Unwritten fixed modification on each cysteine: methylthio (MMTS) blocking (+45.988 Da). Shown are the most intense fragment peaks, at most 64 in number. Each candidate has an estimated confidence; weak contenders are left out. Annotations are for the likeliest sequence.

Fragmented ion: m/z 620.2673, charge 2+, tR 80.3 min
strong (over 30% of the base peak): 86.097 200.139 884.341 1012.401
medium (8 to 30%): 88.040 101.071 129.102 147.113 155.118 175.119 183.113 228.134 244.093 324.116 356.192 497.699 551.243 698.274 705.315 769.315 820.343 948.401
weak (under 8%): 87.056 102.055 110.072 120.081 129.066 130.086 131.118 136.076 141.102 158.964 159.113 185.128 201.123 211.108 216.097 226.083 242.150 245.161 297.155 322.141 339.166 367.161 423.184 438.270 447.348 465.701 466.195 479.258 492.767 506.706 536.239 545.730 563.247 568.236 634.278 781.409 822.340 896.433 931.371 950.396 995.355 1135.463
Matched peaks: 175.119 y1+ +R | 324.116 y2+ +C | 423.184 y3+ +V | 551.243 y4+ +Q | 698.274 y5+ +M[+15.9949] | 769.315 y6+ +A | 884.341 y7+ +D | 1012.401 y8+ +Q | 506.706 y8++ | 563.247 y9++ +L | 228.134 b2+ +NL | 356.192 b3+ +Q | 634.278 y5-CH4SO+ | 705.315 y6-CH4SO+ | 820.343 y7-CH4SO+ | 948.401 y8-CH4SO+ | 497.699 y8-H2O++ | 211.108 b2-NH3+ | 339.166 b3-NH3+ | 87.056 a1+ | 200.139 a2+ | 216.097 int QD-CO | 242.150 int LQ | 244.093 int QD | 86.097 immonium L/I | 88.040 immonium D | 101.071 immonium Q
Candidate sequences:
* NLQDAM[+15.9949]QVCR [99%]
Modified residues: oxidation on M6
Theoretical neutral mass: 1238.5206 Da
Intensity explained: 72%
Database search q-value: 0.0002
Protein match: T-complex protein 1 subunit gamma (CCT3, P49368)
Observed mass: 1238.520 Da
Residues the ladder does not order: none

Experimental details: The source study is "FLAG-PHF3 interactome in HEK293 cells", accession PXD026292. Source species: Homo sapiens. The study identifies PHF3 as a reader of the phosphorylated RNA polymerase II C-terminal domain and a regulator of transcription and mRNA stability. This dataset maps the PHF3 interactome: FLAG-tagged PHF3 was transiently expressed in HEK293T cells and immunoprecipitated with anti-FLAG beads, with empty-vector immunoprecipitations as controls, across several independent experiments. Sample details: strain: HEK293T; material: cells (anti-FLAG immunoprecipitate); treatment: empty vector control; time: 48 h after transfection; extract: glycine eluate, trypsin digest. The digestion used trypsin. Instrument: Q Exactive; fragmentation: HCD.